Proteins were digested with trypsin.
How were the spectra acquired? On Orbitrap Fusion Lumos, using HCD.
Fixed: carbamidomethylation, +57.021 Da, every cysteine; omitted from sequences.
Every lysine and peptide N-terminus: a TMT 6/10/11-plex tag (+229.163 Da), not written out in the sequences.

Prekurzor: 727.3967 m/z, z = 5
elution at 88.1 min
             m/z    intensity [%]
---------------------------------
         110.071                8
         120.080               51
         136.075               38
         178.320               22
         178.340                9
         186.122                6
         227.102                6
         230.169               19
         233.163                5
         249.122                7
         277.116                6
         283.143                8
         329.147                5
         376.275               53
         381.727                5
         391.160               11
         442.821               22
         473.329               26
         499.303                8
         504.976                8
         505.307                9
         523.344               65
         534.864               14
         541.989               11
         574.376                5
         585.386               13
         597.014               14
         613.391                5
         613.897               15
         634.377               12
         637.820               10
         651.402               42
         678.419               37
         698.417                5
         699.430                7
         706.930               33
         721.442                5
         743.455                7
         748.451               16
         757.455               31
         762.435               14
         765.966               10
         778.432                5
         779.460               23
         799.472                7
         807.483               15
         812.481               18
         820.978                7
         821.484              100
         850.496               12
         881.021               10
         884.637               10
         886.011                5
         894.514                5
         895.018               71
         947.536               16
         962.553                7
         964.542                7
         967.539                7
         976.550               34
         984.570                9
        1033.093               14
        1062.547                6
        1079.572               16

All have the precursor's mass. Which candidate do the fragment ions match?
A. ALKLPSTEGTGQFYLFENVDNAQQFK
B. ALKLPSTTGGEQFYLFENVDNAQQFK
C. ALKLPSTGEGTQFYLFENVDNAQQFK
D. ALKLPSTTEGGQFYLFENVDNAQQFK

Answer: C
b and y ions matched: 17 for A, 16 for B, 19 for C and 16 for D.

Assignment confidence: 0.99
Fragment annotation: imm(F) = 120.080; imm(Y) = 136.075; cleaved tag = 230.169; internal FE-CO = 249.122; internal FE = 277.116; internal NVD = 329.147; y1 = 376.275; internal FEN = 391.160; b4++ = 442.821; y2 = 523.344; b6++ = 534.864; b7++ = 585.386; b8++ = 613.897; y3-NH3 = 634.377; y3 = 651.402; b9++ = 678.419; b10-NH3++ = 698.417; b10++ = 706.930; b11-H2O++ = 748.451; b11++ = 757.455; y4-NH3 = 762.435; y4 = 779.460; b12-H2O++ = 812.481; b12++ = 821.484; y5 = 850.496; b4 = 884.637; b13-H2O++ = 886.011; b13++ = 895.018; y6 = 964.542; b14-H2O++ = 967.539; b14++ = 976.550; b15++ = 1033.093; y7-NH3 = 1062.547; y7 = 1079.572